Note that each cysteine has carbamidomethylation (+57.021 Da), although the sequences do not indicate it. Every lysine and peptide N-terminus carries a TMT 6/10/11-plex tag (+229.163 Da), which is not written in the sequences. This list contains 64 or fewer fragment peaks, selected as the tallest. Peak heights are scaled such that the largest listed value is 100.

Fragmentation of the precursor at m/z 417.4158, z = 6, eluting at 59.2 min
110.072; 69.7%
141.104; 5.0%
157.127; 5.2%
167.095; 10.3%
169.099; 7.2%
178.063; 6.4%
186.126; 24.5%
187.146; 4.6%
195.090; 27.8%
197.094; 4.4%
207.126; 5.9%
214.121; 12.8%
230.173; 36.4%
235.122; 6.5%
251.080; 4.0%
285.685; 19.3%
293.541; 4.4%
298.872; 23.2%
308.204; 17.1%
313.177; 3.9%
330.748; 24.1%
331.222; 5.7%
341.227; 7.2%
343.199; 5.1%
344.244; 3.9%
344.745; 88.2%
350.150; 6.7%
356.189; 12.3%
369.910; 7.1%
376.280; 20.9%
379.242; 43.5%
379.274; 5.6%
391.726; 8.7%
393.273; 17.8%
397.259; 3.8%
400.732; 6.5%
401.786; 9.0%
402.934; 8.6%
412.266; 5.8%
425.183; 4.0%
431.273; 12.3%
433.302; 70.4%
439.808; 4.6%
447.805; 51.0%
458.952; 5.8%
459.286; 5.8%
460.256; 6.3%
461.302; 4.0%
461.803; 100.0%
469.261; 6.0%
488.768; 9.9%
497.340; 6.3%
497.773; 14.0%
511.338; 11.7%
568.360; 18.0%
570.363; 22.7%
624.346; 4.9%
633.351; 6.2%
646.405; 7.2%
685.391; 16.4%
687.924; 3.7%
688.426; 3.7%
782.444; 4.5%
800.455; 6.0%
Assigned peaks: nothing assigned
Candidate peptides: unidentified

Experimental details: The sample originates from Desulfitobacterium hafniense DCB-2. Digestion protease: trypsin. Acquisition details: instrument Orbitrap Fusion Lumos, fragmentation HCD.